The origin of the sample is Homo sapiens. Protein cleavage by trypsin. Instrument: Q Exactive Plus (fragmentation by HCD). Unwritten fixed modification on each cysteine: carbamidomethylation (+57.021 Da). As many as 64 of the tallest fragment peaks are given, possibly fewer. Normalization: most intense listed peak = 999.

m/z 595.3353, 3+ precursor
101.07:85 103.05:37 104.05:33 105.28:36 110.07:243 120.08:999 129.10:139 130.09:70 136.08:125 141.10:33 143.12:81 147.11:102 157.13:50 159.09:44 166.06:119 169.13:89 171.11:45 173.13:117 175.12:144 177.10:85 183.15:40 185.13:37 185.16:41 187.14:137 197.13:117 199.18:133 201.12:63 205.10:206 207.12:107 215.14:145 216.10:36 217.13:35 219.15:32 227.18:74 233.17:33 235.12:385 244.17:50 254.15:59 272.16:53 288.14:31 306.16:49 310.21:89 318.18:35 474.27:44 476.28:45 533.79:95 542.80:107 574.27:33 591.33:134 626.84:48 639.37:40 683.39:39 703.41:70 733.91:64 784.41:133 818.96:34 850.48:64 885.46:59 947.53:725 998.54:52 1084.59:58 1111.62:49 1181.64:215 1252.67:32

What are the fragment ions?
[(175.12, "y1"), (476.28, "y4"), (703.41, "y6"), (850.48, "y7"), (947.53, "y8"), (474.27, "y8^2+"), (1084.59, "y9"), (542.80, "y9^2+"), (1181.64, "y10"), (591.33, "y10^2+"), (1252.67, "y11"), (626.84, "y11^2+"), (683.39, "y12^2+"), (733.91, "y13^2+"), (818.96, "y15^2+"), (205.10, "b2"), (318.18, "b3"), (533.79, "y9-H2O^2+"), (177.10, "a2"), (143.12, "internal-GL-CO"), (157.13, "internal-LA-CO"), (171.11, "internal-GL"), (173.13, "internal-IS-CO"), (185.13, "internal-LA"), (187.14, "internal-LT-CO"), (197.13, "internal-LT-H2O"), (201.12, "internal-IS"), (207.12, "internal-PH-CO"), (215.14, "internal-LT"), (235.12, "internal-PH"), (254.15, "internal-GLT-H2O"), (272.16, "internal-GLT"), (306.16, "internal-APH"), (110.07, "H immonium"), (120.08, "F immonium")]

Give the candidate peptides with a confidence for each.
1. FGLTLAPHPFNITISR - near certain, 99%